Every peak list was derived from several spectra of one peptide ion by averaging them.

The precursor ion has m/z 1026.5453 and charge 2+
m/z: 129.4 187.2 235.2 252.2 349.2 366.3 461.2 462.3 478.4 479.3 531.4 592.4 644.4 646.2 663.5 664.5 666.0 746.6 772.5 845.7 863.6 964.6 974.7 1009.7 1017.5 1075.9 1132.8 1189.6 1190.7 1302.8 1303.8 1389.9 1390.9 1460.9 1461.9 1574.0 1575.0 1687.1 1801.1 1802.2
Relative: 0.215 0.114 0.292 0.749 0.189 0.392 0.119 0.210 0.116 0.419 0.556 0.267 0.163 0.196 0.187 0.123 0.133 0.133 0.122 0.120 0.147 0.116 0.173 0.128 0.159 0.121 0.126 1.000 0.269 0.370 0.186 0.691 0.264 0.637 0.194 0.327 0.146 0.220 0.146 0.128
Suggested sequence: NHNLLASLGGTTTQLPATSR - 99%
Mods: none
Formula: C86H146N28O30
Calculated mass: 2051.0760 Da
Residues the ladder does not order: N1-H2, P16-R20
Annotated peaks: 1189.6: y12, 252.2: b2, 1389.9: y14, 1460.9: y15, 531.4: y5, 479.3: b4, 366.3: b3, 1302.8: y13, 1574.0: y16, 235.2: b2-NH3, 1190.7: y12 iso1, 592.4: b5, 1390.9: y14 iso1, 1687.1: y17, 462.3: b4-NH3, 1461.9: y15 iso1, 349.2: b3-NH3, 663.5: b6, 1303.8: y13 iso1, 974.7: y9, 644.4: y6, 1017.5: prec-H2O++, 863.6: b8, 1575.0: y16 iso1, 1801.1: y18, 1802.2: y18 iso1, 1132.8: y11, 772.5: y7, 1075.9: y10, 845.7: b17++ or b8-H2O, 461.2: b4-H2O

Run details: The sample is from Zea mays. Fragment ions were generated by HCD. Expect fragment mass errors of up to 0.5 m/z.